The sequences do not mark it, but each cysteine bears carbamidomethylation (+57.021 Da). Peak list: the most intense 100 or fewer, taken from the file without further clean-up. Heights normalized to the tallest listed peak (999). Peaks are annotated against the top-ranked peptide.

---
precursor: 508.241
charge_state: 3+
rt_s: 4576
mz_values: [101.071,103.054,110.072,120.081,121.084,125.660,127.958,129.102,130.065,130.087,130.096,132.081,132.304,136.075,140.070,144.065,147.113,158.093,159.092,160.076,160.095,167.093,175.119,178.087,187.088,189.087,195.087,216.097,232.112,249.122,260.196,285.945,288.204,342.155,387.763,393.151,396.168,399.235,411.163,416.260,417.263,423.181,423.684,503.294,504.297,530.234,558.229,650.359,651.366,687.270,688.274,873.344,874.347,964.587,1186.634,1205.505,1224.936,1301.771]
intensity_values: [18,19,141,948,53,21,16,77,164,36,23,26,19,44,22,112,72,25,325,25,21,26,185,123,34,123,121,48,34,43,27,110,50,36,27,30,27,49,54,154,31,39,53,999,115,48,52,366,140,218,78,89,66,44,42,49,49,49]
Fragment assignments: 101.071 = imm(Q), 110.072 = imm(H), 120.081 = imm(F), 121.084 = imm(F) iso1, 158.093 = y1-NH3, 159.092 = imm(W), 160.095 = imm(W) iso1, 167.093 = internal-GH-CO, 175.119 = y1, 189.087 = a2, 195.087 = internal-GH, 216.097 = internal-SQ, 288.204 = y2, 342.155 = internal-GHF, 393.151 = b4-H2O, 399.235 = y3-NH3, 411.163 = b4, 416.260 = y3, 417.263 = y3 iso1, 503.294 = y4, 504.297 = y4 iso1, 530.234 = a5, 558.229 = b5, 650.359 = y5, 651.366 = y5 iso1, 687.270 = b6, 688.274 = b6 iso1, 873.344 = b7, 874.347 = b7 iso1
Best candidate: DTGHFEWFSQLR [99%]
Modified residues: none
Monoisotopic mass: 1521.7001 Da
Backbone bonds with an ion: 8 of 11
Neutral mass: 1521.701 Da

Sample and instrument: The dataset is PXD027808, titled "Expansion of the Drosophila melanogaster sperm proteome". Species: Drosophila melanogaster. The sample: strain: w1118; material: sperm from seminal vesicles; time: 7 days old; medium: cornmeal medium. Digestion was done with trypsin. MS instrument: Q Exactive.